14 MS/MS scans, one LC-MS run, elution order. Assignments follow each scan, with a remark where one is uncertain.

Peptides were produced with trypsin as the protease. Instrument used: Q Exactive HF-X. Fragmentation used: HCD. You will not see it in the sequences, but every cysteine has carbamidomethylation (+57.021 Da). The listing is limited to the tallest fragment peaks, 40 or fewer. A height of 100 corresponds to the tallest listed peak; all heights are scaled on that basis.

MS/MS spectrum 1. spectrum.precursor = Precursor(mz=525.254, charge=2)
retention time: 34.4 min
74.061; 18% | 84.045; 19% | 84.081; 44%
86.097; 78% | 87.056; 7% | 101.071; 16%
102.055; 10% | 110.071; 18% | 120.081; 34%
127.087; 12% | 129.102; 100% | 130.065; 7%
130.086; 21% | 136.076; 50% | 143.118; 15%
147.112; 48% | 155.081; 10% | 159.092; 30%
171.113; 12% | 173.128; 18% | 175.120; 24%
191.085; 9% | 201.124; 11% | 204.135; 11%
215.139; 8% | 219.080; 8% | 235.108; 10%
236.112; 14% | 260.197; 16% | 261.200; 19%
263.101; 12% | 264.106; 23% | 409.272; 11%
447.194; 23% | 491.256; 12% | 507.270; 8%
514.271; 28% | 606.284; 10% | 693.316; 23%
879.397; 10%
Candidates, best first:
* VAWSDGTASR	99%
Fragment assignments: immonium W 159.092; y1 175.120; y7 693.316; immonium T 74.061; a2 143.118; y5 491.256; b2 171.113; y6 606.284; y8 879.397

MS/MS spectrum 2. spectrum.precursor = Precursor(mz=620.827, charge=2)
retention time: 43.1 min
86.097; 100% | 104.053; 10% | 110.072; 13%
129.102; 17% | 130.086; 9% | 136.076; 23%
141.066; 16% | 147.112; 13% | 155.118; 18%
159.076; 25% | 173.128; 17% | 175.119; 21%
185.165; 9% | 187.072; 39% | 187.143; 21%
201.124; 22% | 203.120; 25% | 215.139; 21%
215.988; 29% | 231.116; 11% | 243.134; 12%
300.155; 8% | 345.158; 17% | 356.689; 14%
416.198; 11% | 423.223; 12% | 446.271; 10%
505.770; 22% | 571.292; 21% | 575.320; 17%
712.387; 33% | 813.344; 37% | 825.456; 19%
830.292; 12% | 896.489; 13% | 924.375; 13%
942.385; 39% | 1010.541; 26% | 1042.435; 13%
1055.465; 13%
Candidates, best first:
* VMNALHEVTAR	99%
Fragment assignments: immonium L/I 86.097; y9 1010.541; a2 203.120; internal-VT 201.124; y9^2+ 505.770; y10^2+ 571.292; y1 175.119; y7 825.456; internal-VT-CO 173.128; b3 345.158; y5 575.320; y6^2+ 356.689; y8 896.489; immonium H 110.072; b4 416.198; b2 231.116; y4 446.271; immonium M 104.053

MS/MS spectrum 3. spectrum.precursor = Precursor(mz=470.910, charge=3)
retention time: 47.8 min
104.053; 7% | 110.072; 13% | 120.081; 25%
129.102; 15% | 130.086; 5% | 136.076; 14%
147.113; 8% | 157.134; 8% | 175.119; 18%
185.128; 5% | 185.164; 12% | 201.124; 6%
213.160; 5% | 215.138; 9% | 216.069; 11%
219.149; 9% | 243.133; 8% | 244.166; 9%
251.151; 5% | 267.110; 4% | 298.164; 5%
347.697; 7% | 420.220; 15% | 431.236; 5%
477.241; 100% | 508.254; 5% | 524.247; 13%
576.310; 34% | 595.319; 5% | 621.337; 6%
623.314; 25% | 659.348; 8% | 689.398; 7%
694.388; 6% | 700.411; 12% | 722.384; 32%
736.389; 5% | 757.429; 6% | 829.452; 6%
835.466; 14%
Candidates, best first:
* LHEQLMDLQQR	90%
Fragment assignments: y1 175.119; immonium H 110.072; y5 659.348; immonium M 104.053; b5 621.337; b2 251.151; b4 508.254; y3 431.236

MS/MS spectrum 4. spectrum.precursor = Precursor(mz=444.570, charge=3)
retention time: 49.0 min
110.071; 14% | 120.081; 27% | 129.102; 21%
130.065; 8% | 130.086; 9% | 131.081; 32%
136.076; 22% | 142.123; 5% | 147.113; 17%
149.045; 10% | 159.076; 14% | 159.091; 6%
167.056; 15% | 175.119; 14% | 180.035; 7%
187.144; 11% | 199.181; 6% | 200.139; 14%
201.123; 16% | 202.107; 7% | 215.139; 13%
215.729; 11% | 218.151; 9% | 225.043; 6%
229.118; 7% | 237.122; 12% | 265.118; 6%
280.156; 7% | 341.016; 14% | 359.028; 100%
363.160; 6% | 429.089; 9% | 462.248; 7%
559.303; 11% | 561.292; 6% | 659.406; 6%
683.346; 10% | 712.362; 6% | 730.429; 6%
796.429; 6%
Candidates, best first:
* SALTYIGHDINK	90%
Fragment assignments: y2^2+ 131.081; immonium Y 136.076; y1-H2O 129.102; y1 147.113; b2 159.076; immonium H 110.071; y6 683.346; y1-NH3 130.086; y7 796.429

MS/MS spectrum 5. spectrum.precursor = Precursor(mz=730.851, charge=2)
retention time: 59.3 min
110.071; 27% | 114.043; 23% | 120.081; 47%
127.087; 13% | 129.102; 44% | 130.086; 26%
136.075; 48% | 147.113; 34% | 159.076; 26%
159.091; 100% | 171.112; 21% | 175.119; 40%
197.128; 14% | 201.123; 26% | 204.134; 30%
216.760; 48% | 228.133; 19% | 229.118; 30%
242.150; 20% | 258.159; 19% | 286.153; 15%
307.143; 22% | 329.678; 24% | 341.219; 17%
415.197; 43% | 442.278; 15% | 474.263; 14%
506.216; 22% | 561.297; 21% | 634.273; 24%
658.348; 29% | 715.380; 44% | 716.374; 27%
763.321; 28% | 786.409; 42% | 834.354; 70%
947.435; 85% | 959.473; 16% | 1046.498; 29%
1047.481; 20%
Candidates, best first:
* VEWVLAEQGCNR	99%
Fragment assignments: immonium W 159.091; y8 947.435; y7 834.354; b3 415.197; y1 175.119; b2 229.118; y9 1046.498; y6 763.321; a2 201.123; y5 634.273; y4 506.216

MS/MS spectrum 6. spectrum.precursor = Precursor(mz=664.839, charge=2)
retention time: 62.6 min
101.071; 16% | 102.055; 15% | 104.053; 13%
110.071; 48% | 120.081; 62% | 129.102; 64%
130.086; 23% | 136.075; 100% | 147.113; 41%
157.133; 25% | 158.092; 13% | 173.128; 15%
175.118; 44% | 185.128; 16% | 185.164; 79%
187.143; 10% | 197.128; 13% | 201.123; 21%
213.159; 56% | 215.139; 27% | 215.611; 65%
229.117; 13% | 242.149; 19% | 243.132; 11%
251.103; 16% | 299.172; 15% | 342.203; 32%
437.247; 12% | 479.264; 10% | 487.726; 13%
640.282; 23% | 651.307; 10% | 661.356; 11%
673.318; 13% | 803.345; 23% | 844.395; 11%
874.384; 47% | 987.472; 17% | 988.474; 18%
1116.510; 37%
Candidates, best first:
* IVEIAYYNMGR	99%
Fragment assignments: immonium Y 136.075; a2 185.164; b2 213.159; y7 874.384; y1 175.118; y9 1116.510; b3 342.203; internal-EI-CO 215.139; internal-IA-CO 157.133; y5 640.282; y6 803.345; internal-VE-CO 201.123; y8 iso1 988.474; y8 987.472; internal-IA 185.128; immonium E 102.055; immonium M 104.053; y1-NH3 158.092; internal-VE 229.117; internal-EI 243.132

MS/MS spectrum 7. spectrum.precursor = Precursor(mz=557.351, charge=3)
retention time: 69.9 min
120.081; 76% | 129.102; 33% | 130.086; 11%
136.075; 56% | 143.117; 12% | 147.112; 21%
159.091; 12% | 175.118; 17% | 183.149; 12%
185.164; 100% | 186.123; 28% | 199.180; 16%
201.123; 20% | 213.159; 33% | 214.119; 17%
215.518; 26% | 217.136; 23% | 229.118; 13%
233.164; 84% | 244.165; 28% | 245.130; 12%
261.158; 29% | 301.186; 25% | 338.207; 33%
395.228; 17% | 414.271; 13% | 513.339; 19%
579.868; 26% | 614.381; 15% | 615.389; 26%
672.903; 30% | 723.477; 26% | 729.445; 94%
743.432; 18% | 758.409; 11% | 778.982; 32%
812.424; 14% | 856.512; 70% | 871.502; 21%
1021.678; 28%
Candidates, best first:
* LVLDAHGLKPIVLGPK	99%
Fragment assignments: a2 185.164; y14^2+ 729.445; y1-H2O 129.102; b2 213.159; y15^2+ 778.982; y13^2+ 672.903; y10 1021.678; y2 244.165; y11^2+ 579.868; y12^2+ 615.389; y7 723.477; y3 301.186; y1 147.112; internal-LD-CO 201.123; y5 513.339; y4 414.271; internal-LD 229.118; y1-NH3 130.086

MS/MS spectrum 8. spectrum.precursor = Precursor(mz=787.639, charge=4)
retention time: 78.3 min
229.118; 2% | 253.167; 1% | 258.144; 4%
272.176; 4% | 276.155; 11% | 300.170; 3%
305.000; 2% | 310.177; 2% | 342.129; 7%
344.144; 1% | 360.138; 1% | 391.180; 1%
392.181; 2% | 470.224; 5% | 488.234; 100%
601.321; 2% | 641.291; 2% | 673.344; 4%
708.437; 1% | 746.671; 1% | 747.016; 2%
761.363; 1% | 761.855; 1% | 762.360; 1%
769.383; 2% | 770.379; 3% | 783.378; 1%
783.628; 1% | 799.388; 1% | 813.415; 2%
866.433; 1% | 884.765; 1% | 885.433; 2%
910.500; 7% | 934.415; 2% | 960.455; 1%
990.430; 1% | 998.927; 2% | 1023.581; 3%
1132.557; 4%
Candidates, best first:
* LRPEVLSDLKEETDFNEHELQEWYK	90%
Fragment assignments: b8 910.500; y8 1132.557; b9 1023.581; y15^2+ 998.927; b14^2+ 813.415; y2 310.177; y14^2+ 934.415; p-NH3^4+ 783.378; b22^3+ 884.765; y17^3+ 746.671; y11^2+ iso1 762.360; b2-NH3 253.167; y11^2+ 761.855; b6 708.437; b19^3+ 761.363; y6 866.433; y15-NH3^2+ 990.430; p-NH3^4+ iso1 783.628

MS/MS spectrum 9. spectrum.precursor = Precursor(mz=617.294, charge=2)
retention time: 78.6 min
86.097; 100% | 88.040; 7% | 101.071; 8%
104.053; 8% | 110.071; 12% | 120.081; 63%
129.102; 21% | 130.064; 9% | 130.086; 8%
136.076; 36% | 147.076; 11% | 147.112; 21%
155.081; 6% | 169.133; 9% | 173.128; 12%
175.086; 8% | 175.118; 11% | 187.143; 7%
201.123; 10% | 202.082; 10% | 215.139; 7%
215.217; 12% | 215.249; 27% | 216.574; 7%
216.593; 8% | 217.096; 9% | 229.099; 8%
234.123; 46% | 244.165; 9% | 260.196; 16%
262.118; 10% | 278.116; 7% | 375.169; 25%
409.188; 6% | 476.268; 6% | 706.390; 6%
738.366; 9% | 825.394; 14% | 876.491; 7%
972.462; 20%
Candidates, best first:
* NFFSFDTDLK	99%
Fragment assignments: immonium L/I 86.097; immonium F 120.081; a2 234.123; y1 147.112; y1-H2O 129.102; y8 972.462; y2 260.196; y7 825.394; b2 262.118; y6 738.366; y1-NH3 130.086; immonium D 88.040; b3 409.188; y4 476.268

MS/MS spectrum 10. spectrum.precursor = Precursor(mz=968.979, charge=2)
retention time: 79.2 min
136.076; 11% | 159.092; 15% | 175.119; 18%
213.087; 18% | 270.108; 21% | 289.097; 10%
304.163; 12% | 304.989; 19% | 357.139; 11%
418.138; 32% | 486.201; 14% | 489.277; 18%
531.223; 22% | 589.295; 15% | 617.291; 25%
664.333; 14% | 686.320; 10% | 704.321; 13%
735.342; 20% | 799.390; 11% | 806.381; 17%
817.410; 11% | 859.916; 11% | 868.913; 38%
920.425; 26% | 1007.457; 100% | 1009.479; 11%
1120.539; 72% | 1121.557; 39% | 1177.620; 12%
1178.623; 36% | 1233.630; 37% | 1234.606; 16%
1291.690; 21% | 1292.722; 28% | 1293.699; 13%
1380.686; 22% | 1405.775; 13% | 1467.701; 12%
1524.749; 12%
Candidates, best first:
* LSPDGSFLLSNAMDNTVR	99%
Fragment assignments: y9 1007.457; y10 1120.539; y16^2+ 868.913; y11 1233.630; y8 920.425; internal-PDGSFL 617.291; y12 1380.686; internal-PDG 270.108; y6 735.342; y4 489.277; y1 175.119; internal-PD 213.087; y7 806.381; b7 704.321; y14 1524.749; y13 1467.701; y16-H2O^2+ 859.916; b8-H2O 799.390; b8 817.410; internal-SPDG 357.139; b7-H2O 686.320

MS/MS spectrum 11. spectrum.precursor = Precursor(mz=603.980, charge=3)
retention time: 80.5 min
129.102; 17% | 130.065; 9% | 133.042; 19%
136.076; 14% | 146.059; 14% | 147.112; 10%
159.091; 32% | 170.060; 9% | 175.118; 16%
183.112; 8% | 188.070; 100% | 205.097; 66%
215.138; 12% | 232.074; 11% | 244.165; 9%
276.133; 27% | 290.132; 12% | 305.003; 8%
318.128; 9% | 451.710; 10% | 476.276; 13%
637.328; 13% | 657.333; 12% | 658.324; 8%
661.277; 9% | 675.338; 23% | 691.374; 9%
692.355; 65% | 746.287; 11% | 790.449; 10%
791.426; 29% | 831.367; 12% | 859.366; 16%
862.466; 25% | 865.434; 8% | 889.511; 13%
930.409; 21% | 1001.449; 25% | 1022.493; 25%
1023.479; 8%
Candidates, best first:
* QFTVQAICAVSETISR	99%
Fragment assignments: y6 692.355; y7 791.426; b2 276.133; y9 1022.493; y8 862.466; b6 675.338; immonium C(cam) 133.042; y1 175.118; y4 476.276; b6-H2O 657.333; internal-SET 318.128; b6-NH3 658.324

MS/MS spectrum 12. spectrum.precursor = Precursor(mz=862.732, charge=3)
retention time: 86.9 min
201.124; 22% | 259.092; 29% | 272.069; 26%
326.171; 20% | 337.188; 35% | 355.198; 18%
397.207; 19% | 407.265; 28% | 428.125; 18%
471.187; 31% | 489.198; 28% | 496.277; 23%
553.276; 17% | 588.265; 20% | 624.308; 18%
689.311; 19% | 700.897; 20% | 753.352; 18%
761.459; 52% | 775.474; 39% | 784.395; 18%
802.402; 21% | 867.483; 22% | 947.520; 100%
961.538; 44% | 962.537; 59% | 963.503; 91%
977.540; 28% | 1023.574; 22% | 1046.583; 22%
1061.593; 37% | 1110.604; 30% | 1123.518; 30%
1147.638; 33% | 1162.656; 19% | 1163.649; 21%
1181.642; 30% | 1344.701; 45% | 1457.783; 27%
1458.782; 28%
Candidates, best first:
* NTPWMDGVGYITQCPIEAGSSFR	60%
Fragment assignments: y9 963.503; y10 1123.518; y7 753.352; y6 624.308; y5 553.276

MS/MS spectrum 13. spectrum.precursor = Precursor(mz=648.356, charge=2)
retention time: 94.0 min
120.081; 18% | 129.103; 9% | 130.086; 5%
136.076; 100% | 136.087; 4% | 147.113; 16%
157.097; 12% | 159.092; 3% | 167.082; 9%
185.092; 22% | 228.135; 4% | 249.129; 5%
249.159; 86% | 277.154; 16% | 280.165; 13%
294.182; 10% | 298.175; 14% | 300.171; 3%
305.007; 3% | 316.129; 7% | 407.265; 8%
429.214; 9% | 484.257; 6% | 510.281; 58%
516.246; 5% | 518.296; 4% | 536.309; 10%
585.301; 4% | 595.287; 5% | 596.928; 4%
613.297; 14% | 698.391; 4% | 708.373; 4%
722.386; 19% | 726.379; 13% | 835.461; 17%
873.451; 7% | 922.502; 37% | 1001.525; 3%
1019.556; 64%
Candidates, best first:
* IYPSLWELFK	99%
Fragment assignments: immonium Y 136.076; a2 249.159; y8 1019.556; y8^2+ 510.281; y7 922.502; internal-PS 185.092; y5 722.386; immonium F 120.081; y1 147.113; b2 277.154; internal-PSLWE 613.297; internal-PSL 298.175; internal-PSL-H2O 280.165; internal-PSLWEL 726.379; internal-PS-CO 157.097; y2 294.182; y4 536.309; internal-LWE 429.214; y1-H2O 129.103; internal-PS-H2O 167.082; y3 407.265; internal-WE 316.129; internal-PSLW 484.257; y1-NH3 130.086; internal-SLWE 516.246; y4-H2O 518.296; internal-LW 300.171; immonium W 159.092

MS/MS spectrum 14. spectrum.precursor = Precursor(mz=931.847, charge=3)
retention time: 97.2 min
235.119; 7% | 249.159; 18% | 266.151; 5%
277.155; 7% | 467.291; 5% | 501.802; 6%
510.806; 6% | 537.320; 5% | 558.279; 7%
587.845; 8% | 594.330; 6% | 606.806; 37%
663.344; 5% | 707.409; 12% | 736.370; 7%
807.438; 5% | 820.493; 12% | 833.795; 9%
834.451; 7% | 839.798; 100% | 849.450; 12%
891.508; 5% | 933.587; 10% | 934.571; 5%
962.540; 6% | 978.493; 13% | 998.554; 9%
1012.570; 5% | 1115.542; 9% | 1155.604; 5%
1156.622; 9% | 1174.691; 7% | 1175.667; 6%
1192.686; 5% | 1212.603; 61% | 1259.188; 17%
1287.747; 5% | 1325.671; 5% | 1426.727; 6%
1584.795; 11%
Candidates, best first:
* YLPPATQVILISATLPHEILEM[Oxidation]TAR	90%
Fragment assignments: y23^3+ 839.798; y10 1212.603; y10^2+ 606.806; a2 249.159; y23^2+ 1259.188; y8 978.493; y7 849.450; y14 1584.795; y9 1115.542; b2 277.155; internal-PH 235.119; y6 736.370; y9^2+ 558.279; y17^2+ 962.540; y12 1426.727; y11 1325.671; b11-NH3 1192.686; y11^2+ 663.344; internal-PPA 266.151